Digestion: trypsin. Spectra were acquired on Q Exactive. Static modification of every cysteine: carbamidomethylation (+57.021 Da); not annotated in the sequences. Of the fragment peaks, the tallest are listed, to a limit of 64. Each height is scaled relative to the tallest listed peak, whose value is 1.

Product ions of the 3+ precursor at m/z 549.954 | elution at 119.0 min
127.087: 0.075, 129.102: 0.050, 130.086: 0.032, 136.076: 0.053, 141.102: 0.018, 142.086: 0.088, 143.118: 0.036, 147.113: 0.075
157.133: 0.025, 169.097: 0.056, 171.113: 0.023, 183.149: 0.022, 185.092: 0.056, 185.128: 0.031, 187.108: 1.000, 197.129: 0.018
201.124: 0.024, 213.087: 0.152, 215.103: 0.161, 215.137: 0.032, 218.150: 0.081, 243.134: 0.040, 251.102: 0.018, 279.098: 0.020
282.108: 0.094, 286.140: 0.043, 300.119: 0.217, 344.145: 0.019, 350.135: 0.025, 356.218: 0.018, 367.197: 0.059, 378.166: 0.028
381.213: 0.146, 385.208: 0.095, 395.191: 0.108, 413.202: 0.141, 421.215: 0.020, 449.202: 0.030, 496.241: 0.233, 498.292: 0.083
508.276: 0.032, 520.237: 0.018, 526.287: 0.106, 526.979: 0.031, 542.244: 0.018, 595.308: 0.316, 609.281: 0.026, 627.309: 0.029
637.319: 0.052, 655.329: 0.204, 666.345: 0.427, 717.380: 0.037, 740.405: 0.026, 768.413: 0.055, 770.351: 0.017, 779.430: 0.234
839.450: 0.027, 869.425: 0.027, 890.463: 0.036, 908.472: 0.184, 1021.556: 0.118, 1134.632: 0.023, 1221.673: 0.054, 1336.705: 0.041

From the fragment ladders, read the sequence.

The precursor is at m/z 549.954, its charge is 3+, and its neutral mass is 1646.840 Da.

The y series is read from the C-terminus and starts from water plus a proton (19.018):
y1 147.113: +128.095 = K
y2 218.150: +71.037 = A
y3 381.213: +163.063 = Y
y4 496.241: +115.028 = D
y5 595.308: +99.067 = V
y6 666.345: +71.037 = A
y7 779.430: +113.085 = L/I
y8 908.472: +129.042 = E
y9 1021.556: +113.084 = L/I
y10 1134.632: +113.076 = L/I
y11 1221.673: +87.041 = S
y12 1336.705: +115.032 = D
Delta mass, final y ion to intact peptide (MH+): 311.14 = an unassigned stretch

b-ion ladder, read starting at the N-terminus, from a single proton (1.007):
b2 215.103: +214.096 = perhaps D + V (order unknown)
b(n) 869.425: +654.322 = an unassigned stretch

Given the precursor mass, the b ion at 215.103 and the y ion at 1336.705 break bonds that are 97.05 apart: P

These steps get as far as (214.096 Da)PDSLLELAVDYAK, leaving the gaps open. L is written for L/I.

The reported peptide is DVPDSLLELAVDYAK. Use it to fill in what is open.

214.096: DV, 214.095 by calculation
The whole peptide comes to 1646.840 Da, against 1646.840 measured.

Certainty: near certain, 99%
Ion assignments:
| m/z | ion |
|---|---|
| 187.108 | a_2+ |
| 666.345 | y_6+ |
| 595.308 | y_5+ |
| 779.430 | y_7+ |
| 496.241 | y_4+ |
| 300.119 | internal PDS |
| 655.329 | internal PDSLLE |
| 908.472 | y_8+ |
| 215.103 | b_2+ |
| 213.087 | internal PD |
| 381.213 | y_3+ |
| 413.202 | internal PDSL |
| 1021.556 | y_9+ |
| 526.287 | internal PDSLL |
| 282.108 | internal PDS-H2O |
| 218.150 | y_2+ |
| 147.113 | y_1+ |
| 185.092 | internal PD-CO |
| 1221.673 | y_11+ |
| 136.076 | imm(Y) |
| 129.102 | y_1-H2O+ |
| 286.140 | internal AVD |
| 1336.705 | y_12+ |
| 243.134 | internal LE |
| 717.380 | y_13++ |
| 890.463 | y_8-H2O+ |
| 143.118 | internal AV-CO |
| 130.086 | y_1-NH3+ |
| 215.137 | internal LE-CO |
| 185.128 | internal LA |
| 449.202 | internal AVDY |
| 378.166 | internal VDY |
| 869.425 | b_8+ |
| 350.135 | internal DYA |
| 157.133 | internal LA-CO |
| 201.124 | y_2-NH3+ |
| 1134.632 | y_10+ |
| 171.113 | internal AV |
| 279.098 | internal DY |
| 251.102 | internal DY-CO |
| 356.218 | internal LLE |
| 197.129 | internal VP |